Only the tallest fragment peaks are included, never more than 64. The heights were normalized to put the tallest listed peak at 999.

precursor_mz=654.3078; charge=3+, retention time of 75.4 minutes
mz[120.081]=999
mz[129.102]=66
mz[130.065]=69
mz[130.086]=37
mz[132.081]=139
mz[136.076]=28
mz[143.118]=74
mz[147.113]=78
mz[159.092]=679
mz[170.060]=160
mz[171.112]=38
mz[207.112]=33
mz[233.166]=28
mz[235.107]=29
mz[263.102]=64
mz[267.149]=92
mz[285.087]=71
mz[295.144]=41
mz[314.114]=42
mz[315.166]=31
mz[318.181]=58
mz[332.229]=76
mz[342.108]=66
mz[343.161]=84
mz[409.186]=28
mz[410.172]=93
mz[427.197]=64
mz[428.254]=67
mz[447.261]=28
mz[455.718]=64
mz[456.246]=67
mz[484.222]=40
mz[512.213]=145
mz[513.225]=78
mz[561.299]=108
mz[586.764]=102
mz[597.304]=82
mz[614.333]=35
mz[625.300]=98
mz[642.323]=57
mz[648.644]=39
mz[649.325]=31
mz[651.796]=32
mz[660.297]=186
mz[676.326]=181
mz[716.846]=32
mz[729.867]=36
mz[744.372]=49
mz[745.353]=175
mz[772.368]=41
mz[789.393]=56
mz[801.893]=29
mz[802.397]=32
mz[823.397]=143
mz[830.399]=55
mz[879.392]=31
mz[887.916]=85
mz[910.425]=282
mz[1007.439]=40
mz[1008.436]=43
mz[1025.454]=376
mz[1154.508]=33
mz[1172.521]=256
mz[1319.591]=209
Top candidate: WN[+0.9840]GLGIFFDSFDNDGKK
Confidence: very high
Competing matches: none close
Calculated mass: 1959.9003 Da | Bond coverage: 15 of 16 | Stretches of unproven order: G15-K16
Annotated peaks:
- F immonium, 120.081
- y1-H2O, 129.102
- y1-NH3, 130.086
- int(GL-CO), 143.118
- y1, 147.113
- W immonium, 159.092
- int(GL), 171.112
- int(SF-CO), 207.112
- int(SF), 235.107
- int(FD), 263.102
- int(FF-CO), 267.149
- b2-NH3, 285.087
- int(FF), 295.144
- int(GIF), 318.181
- y3, 332.229
- b3-NH3, 342.108
- int(N[+0.9840]GLG), 343.161
- int(FFD), 410.172
- y4, 447.261
- y8^2, 455.718
- b5-NH3, 512.213
- y9^2, 513.225
- y5, 561.299
- y10^2, 586.764
- a6, 614.333
- b6-NH3, 625.300
- b6, 642.323
- y11^2, 660.297
- y6, 676.326
- y12^2, 716.846
- y13^2, 745.353
- b7-NH3, 772.368
- b7, 789.393
- y14^2, 801.893
- y14^2 iso1, 802.397
- y7, 823.397
- y15^2, 830.399
- y16^2, 887.916
- y8, 910.425
- y9-H2O, 1007.439
- y9-H2O iso1, 1008.436
- y9, 1025.454
- y10-H2O, 1154.508
- y10, 1172.521
- y11, 1319.591

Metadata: This one is from Scophthalmus maximus. Recorded for this sample: material: liver lipid droplets; time: 48 hours post-injection; treatment: PBS injection (control). enzyme=trypsin. Data were collected with HCD fragmentation on Q Exactive HF.